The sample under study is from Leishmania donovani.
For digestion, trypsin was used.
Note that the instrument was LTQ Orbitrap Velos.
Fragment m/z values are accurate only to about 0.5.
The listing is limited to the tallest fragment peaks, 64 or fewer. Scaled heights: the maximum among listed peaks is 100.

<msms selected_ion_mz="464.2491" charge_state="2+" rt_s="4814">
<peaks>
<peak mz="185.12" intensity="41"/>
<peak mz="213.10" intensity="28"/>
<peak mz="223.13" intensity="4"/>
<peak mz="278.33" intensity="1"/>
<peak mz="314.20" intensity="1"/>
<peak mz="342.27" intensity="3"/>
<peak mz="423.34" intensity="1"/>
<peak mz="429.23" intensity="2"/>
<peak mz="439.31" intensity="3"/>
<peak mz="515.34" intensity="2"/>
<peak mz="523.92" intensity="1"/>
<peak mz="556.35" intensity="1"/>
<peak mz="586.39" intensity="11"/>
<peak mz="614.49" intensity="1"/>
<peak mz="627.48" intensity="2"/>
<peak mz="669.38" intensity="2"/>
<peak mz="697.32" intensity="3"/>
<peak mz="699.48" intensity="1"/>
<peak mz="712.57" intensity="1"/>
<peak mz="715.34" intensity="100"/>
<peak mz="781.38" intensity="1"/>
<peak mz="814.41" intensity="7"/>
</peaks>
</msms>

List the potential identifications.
{"LVEFYEK": "99%"}

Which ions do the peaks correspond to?
439.31 = y3+, 586.39 = y4+, 715.34 = y5+, 814.41 = y6+, 213.10 = b2+, 342.27 = b3+, 781.38 = b6+, 697.32 = y5-H2O+, 185.12 = a2+, 314.20 = a3+

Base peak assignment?
m/z 715.34 is y5+: the last 5 residues (EFYEK), charge 1+.

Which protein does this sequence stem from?
Thioredoxin-like family protein (CGC20_25500, A0A3Q8IED6), residues 50 to 56.